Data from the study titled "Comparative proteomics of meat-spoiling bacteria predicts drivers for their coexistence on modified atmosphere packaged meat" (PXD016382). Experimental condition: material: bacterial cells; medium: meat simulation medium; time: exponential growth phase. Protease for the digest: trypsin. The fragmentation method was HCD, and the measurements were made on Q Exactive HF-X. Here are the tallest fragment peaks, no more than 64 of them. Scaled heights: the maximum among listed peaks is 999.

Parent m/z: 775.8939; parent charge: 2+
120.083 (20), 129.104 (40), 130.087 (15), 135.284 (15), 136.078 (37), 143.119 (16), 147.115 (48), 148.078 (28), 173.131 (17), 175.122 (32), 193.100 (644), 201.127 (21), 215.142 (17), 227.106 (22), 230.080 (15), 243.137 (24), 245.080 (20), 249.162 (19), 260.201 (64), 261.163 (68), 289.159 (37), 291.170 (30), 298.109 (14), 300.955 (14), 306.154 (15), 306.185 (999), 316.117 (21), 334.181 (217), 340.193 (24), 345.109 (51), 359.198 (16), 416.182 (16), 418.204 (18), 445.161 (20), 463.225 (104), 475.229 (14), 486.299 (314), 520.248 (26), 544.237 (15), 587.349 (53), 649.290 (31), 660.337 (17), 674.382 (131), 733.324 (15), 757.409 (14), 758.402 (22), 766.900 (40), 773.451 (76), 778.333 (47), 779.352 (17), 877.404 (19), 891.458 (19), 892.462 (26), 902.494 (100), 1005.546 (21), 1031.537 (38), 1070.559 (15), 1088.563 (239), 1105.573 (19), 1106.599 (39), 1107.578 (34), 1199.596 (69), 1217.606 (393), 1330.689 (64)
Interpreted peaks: 306.185 [a2]; 193.100 [a1]; 1217.606 [y11]; 486.299 [y4]; 1088.563 [y10]; 334.181 [b2]; 674.382 [y6]; 463.225 [b3]; 902.494 [y8]; 773.451 [y7]; 1199.596 [y11-H2O]; 1330.689 [y12]; 260.201 [y2]; 587.349 [y5]; 147.115 [y1]; 778.333 [b6]; 129.104 [y1-H2O]; 1031.537 [y9]; 136.078 [imm Y]; 649.290 [b5]; 520.248 [b4]; 340.193 [internal PEL]; 243.137 [internal LE]; 227.106 [internal PE]; 316.117 [internal EGE]; 445.161 [internal EGEE]; 877.404 [b7]; 215.142 [internal LE-CO]; 1070.559 [y10-H2O]; 130.087 [y1-NH3]; 298.109 [internal EGE-H2O]
Matches:
  (+57.02)-YLEGEEVSTPELK (0.80)
Measured neutral mass: 1549.773 Da